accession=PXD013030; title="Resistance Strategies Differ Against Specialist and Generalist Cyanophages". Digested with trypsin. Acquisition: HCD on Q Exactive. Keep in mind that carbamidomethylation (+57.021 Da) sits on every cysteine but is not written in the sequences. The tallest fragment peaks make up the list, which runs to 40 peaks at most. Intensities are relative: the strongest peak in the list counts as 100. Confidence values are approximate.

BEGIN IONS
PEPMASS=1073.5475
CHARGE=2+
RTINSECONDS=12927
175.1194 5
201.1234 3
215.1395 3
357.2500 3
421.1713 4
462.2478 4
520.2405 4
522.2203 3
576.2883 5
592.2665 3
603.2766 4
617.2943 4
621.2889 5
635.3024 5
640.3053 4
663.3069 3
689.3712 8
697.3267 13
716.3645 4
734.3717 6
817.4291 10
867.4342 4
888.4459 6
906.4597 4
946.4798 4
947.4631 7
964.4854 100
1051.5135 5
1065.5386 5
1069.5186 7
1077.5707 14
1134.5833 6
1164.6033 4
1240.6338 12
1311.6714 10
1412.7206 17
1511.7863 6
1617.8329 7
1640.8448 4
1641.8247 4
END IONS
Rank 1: LTSGFEVTAYIPGIGHNLQE
How sure: very high
Modifications: none | Molecular formula: C97H148N24O31 | Monoisotopic mass: 2145.0742 Da | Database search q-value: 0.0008 | Precursor neutral mass: 2145.080 Da
Marked peaks: y9 (964.49) | y13 (1412.72) | y10 (1077.57) | y6 (697.33) | y11 (1240.63) | y12 (1311.67) | y9-NH3 (947.46) | b10 (1069.52) | b9-H2O (888.45) | y14 (1511.79) | b7 (734.37) | b6 (635.30) | internal PGIGHN (576.29) | b10-H2O (1051.51) | b7-H2O (716.36) | y8 (867.43) | y5 (640.31) | b6-H2O (617.29) | b11-H2O (1164.60) | internal SGFE (421.17) | b9 (906.46) | internal PGIGH (462.25) | y9-H2O (946.48) | b2 (215.14) | internal VT (201.12)